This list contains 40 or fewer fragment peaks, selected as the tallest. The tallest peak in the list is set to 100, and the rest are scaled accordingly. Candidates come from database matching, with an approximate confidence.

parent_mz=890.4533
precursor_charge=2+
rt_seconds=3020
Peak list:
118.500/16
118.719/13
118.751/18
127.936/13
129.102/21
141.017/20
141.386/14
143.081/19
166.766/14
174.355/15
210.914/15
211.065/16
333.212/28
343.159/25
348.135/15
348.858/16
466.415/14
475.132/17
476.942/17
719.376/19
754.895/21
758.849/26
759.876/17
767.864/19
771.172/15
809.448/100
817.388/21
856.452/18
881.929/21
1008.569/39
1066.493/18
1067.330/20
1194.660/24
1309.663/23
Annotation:
333.212 y3
809.448 y7
1008.569 y9
1194.660 y10
719.376 y12²⁺
754.895 y13²⁺
143.081 b2
343.159 b4
767.864 b14²⁺
129.102 y1-H2O
881.929 precursor-NH3²⁺
Assignment: AAEAQDWAKPHLESVK [0.99]
Modifications: none
Molecular formula: C79H122N22O25
Monoisotopic mass: 1778.8951 Da
Mass error: -1.7 ppm
Matched intensity: 46%
Cleavages seen: 8 of 15
Measured neutral mass: 1778.892 Da

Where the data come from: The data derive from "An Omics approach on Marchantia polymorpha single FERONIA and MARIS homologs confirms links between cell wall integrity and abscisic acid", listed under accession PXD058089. The sample was prepared from Marchantia polymorpha. The sample: run type: fraction series; material: thallus with rhizoids; pooled conditions: Tak-1, Tak-2, Mpfer-1, Mpmri-1; extract: strong cation exchange fractionation; fraction: SCX fraction 8. The peptides come from proteins digested with trypsin. Instrument used: Q Exactive Plus. Fragmentation used: HCD.